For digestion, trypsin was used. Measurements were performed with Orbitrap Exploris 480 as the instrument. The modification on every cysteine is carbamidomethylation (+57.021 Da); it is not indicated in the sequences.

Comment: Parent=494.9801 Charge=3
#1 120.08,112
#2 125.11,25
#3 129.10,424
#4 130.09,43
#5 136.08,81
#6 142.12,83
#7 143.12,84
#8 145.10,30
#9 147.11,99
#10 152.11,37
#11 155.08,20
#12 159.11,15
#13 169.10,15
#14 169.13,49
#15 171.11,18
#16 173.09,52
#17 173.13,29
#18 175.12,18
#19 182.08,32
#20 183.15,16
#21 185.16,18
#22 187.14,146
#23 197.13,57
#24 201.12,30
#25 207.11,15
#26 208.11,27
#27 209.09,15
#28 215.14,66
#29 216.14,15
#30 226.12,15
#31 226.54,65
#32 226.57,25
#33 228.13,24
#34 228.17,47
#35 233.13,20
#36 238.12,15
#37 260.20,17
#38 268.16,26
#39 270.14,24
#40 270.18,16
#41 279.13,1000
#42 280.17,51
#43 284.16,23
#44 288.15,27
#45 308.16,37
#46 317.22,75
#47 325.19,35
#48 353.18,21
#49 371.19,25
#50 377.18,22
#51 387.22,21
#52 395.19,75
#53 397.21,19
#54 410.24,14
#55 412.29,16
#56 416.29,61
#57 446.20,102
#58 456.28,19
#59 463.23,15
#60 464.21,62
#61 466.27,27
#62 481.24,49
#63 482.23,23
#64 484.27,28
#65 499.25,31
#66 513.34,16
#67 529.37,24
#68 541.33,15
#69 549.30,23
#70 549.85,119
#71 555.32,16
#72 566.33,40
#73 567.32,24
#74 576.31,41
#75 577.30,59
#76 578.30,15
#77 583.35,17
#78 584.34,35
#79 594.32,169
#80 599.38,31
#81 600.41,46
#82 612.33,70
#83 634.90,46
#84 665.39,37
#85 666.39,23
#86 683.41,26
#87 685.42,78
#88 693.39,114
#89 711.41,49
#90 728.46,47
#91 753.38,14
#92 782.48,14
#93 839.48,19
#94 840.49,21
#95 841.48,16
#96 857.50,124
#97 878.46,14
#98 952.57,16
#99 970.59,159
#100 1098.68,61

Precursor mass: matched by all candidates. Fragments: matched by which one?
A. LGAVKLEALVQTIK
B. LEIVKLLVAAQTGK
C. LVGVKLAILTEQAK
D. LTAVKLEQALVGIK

D = LTAVKLEQALVGIK. Tally of matched b and y ions: 5 for A, 2 for B, 3 for C and 17 for D.

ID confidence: confident
Assignments:
* 129.10 = y1-H2O
* 970.59 = y9
* 187.14 = a2
* 857.50 = y8
* 549.85 = y10²⁺
* 147.11 = y1
* 685.42 = y13²⁺
* 317.22 = y3
* 215.14 = b2
* 1098.68 = y10
* 416.29 = y4
* 197.13 = b2-H2O
* 728.46 = y7
* 634.90 = y12²⁺
* 600.41 = y6
* 130.09 = y1-NH3
* 599.38 = y11²⁺
* 268.16 = b3-H2O
* 371.19 = int(LEQ)
* 529.37 = y5
* 840.49 = y8-NH3
* 353.18 = int(LEQ-H2O)
* 260.20 = y2
* 952.57 = y9-H2O
* 513.34 = b5
* 270.18 = int(LVG)
* 412.29 = int(AVKL)
* 541.33 = y10-NH3²⁺
* 159.11 = y3²⁺